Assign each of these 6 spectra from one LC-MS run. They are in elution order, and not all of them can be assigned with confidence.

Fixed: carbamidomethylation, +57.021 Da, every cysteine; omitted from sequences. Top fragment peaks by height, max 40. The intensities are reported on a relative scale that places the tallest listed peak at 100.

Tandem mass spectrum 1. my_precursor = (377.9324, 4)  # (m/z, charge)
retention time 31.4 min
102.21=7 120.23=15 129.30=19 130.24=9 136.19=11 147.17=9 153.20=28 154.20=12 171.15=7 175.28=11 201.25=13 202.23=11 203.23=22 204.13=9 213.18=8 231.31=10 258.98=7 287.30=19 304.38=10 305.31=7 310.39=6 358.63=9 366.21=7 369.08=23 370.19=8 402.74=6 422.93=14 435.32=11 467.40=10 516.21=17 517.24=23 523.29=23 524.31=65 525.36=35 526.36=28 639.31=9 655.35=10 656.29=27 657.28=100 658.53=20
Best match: SGAM[+15.9949]VKMAAAGGGGGGGR via the M+1 peak
Assignment confidence: doubtful, 25%
Competing matches: SGAMVKM[+15.9949]AAAGGGGGGGR via the M+1 peak (doubtful, 10%); FRPDMEEEEAKK (doubtful, 10%)
Ion assignments for the leading candidate: 175.28 is y1; 517.24 is y7; 258.98 is y7^2; 358.63 is y10^2; 658.53 is b17-H2O^2

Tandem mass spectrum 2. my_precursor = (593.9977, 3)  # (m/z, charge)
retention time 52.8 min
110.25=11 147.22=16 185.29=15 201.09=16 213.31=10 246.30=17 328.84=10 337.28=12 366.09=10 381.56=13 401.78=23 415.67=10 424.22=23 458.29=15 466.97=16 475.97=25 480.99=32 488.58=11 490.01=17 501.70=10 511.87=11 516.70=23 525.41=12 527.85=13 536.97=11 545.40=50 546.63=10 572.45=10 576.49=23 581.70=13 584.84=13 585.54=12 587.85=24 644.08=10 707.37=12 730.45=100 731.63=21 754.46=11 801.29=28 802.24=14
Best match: GNTALHIASLAGQAEVVK via the M+1 peak
Assignment confidence: fairly confident, 85%
Competing matches: none
Mods: none | Intensity explained: 47% | Backbone bonds with an ion: 8 of 17
Ion assignments: 147.22 is y1; 246.30 is y2; 545.40 is y5; 337.28 is y6^2; 730.45 is y7; 501.70 is y10^2; 707.37 is b7; 490.01 is b10^2; 525.41 is b11^2; 480.99 is b10-H2O^2; 536.97 is y11^2 or y16^3; 587.85 is precursor-H2O^3; 110.25 is imm(H); 731.63 is y7 iso1

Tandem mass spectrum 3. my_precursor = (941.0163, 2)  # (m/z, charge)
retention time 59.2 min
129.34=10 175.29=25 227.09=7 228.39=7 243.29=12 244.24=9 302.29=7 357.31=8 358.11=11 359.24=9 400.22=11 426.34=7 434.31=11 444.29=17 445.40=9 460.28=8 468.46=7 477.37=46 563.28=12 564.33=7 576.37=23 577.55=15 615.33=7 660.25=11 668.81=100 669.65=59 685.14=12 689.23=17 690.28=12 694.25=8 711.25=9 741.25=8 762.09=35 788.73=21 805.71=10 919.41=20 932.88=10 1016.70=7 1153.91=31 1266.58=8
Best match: LDK[+43.0058]SQIHDIVLVGGSTR
Assignment confidence: tentative, 50%
Competing matches: [+43.0058]-LDKSQIHDIVLVGGSTR (doubtful, 35%)
Ion assignments for the leading candidate: 175.29 is y1; 477.37 is y5; 576.37 is y6; 788.73 is y8; 1016.70 is y10; 1153.91 is y11; 1266.58 is y12; 400.22 is b3; 615.33 is b5; 460.28 is y5-NH3; 689.23 is y13-H2O^2 or y7

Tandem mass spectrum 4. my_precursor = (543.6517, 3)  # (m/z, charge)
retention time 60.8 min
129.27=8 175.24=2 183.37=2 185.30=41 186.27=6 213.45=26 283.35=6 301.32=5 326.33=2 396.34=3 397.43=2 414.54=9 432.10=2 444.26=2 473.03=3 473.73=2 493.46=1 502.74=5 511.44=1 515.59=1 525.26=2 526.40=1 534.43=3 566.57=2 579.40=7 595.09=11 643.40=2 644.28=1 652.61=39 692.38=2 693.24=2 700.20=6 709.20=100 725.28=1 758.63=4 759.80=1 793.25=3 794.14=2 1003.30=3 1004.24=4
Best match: LVIN[+0.9840]GKPITIFQER
Assignment confidence: fairly confident, 90%
Competing matches: none
Mods: deamidation on N4 | Intensity explained: 76% | Backbone bonds with an ion: 9 of 13
Ion assignments: 432.10 is y3; 579.40 is y4; 793.25 is y6; 502.74 is y8^2; 566.57 is y9^2; 595.09 is y10^2; 652.61 is y11^2; 709.20 is y12^2; 473.03 is y12^3; 758.63 is y13^2; 213.45 is b2; 326.33 is b3; 185.30 is a2

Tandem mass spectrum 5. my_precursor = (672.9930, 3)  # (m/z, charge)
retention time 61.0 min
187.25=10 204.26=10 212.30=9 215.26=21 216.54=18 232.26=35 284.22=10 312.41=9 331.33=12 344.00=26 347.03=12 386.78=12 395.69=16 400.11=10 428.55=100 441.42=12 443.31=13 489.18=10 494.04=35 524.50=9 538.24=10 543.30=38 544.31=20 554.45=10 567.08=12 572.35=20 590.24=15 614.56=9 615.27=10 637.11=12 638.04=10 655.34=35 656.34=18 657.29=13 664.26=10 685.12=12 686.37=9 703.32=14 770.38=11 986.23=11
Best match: ACADATLSQITN[+0.9840]NIDPVGR
Assignment confidence: leaning, 70%
Competing matches: ACADATLSQITNN[+0.9840]IDPVGR (doubtful, 15%); ACADATLSQ[+0.9840]ITNNIDPVGR (doubtful, 5%)
Ion assignments for the leading candidate: 232.26 is y2; 331.33 is y3; 428.55 is y4; 543.30 is y5; 770.38 is y7; 443.31 is y8^2; 494.04 is y9^2; 614.56 is y11^2; 489.18 is b5; 590.24 is b6; 703.32 is b7; 567.08 is b11^2; 400.11 is b4-H2O

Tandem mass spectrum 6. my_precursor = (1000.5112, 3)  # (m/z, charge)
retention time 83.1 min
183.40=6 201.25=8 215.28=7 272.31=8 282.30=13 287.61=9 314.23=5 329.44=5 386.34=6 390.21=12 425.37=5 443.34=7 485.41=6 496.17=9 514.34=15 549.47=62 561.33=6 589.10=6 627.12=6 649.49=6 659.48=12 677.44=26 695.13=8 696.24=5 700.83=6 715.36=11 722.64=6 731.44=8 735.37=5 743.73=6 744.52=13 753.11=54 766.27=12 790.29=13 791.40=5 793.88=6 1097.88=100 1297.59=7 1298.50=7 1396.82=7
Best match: not identified

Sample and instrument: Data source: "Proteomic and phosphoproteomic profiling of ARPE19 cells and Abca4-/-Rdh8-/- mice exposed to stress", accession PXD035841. Species listed for the study: Homo sapiens and Mus musculus. Conditions of this sample: genotype: Abca4-/-Rdh8-/- double knockout; material: retina. The proteins were cleaved with trypsin. Spectra were recorded on Orbitrap Fusion Lumos using HCD fragmentation. MS2 resolution: low (0.5 m/z tolerance).